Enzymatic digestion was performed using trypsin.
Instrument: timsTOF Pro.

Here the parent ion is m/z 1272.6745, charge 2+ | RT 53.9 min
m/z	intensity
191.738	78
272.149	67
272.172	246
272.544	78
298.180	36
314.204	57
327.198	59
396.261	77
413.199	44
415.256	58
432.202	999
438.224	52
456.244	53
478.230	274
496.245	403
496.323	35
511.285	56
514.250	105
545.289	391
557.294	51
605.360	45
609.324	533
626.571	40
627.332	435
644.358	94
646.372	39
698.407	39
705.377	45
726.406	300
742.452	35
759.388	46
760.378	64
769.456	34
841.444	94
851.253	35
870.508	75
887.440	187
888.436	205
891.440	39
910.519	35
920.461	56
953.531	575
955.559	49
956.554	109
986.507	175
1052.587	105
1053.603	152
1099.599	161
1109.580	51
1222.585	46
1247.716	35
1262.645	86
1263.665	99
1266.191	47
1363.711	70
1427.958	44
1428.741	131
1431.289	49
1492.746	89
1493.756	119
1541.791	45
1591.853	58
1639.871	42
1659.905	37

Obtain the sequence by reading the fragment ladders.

Precursor m/z 1272.6745 at 2+ works out to 2543.334 Da neutral mass.

y ladder, read from the C-terminal end, beginning with water plus a proton (19.018):
y2 272.172: +253.154 = a gap, perhaps P + R
y3 432.202: +160.030 = C(+57.02)
y4 545.289: +113.087 = L/I
y5 644.358: +99.069 = V
y6 759.388: +115.030 = D
y7 887.440: +128.052 = Q
y8 986.507: +99.067 = V
y9 1099.599: +113.092 = L/I
y10 1262.645: +163.046 = Y
y11 1363.711: +101.066 = T
y12 1492.746: +129.035 = E
From the last y ion to the intact peptide (MH+): 1051.60 = a gap, not read here

b ions: N-terminus first, starting mass one proton (1.007):
b? 413.199: +412.192 = a gap, not read here
b? 514.250: +101.051 = T
b? 627.332: +113.082 = L/I
b? 726.406: +99.074 = V
b? 953.531: +227.125 = a gap, perhaps A + R, or L/I + N, or Q + V
b? 1052.587: +99.056 = V

These singly charged ions give only part of the sequence: [gap 412.192]TLV[gap 227.125]VETYLVQDVLC[Carbamidomethyl][gap 253.154]. Leu and Ile weigh the same, so both are written L.

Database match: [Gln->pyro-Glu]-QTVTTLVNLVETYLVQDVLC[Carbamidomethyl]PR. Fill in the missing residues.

412.192: [Gln->pyro-Glu]-QTVT, 412.196 by calculation
227.125: NL, 227.127 by calculation
253.154: PR, 253.154 by calculation
The whole peptide comes to 2543.331 Da, against 2543.334 measured.

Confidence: 99%
Peak identities:
272.172,y2
413.199,b4
415.256,int(VTTL)
432.202,y3
456.244,int(NLVE)
496.245,b5-H2O
514.250,b5
545.289,y4
609.324,b6-H2O
627.332,b6
644.358,y5
698.407,a7
726.406,b7
759.388,y6
887.440,y7
888.436,y7+i
953.531,b9
986.507,y8
1052.587,b10
1099.599,y9
1262.645,y10
1263.665,precursor-H2O^2
1363.711,y11
1428.741,b13-NH3
1492.746,y12
1493.756,y12+i
1541.791,b14-NH3
1639.871,b15-H2O